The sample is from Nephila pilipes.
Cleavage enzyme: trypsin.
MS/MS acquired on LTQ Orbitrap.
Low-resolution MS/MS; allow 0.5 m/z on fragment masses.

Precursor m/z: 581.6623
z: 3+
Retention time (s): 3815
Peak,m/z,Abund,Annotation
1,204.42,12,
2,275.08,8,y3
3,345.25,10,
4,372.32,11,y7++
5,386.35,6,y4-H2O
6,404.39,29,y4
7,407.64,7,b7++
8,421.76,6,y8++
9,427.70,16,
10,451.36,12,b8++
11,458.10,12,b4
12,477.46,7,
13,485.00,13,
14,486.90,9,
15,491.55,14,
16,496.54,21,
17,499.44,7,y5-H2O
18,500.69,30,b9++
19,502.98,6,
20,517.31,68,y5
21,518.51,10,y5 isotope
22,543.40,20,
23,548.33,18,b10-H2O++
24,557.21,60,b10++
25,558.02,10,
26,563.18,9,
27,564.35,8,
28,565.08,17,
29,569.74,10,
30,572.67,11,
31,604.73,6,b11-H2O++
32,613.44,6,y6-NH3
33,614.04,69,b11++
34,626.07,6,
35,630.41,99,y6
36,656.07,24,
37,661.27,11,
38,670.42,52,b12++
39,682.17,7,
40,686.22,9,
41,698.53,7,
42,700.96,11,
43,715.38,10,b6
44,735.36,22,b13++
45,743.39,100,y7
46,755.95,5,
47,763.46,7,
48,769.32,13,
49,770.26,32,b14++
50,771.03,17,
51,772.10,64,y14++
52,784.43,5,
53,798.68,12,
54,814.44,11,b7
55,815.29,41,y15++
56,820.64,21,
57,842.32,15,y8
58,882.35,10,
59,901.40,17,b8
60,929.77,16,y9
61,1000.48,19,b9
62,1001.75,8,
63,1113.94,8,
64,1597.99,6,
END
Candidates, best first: {"LSEKPC(cam)VSVLLLEAGK": 0.99}
Mods: carbamidomethylation on C6
Formula: C77H135N19O24S
Calculated mass: 1741.9648 Da
Precursor neutral mass: 1741.965 Da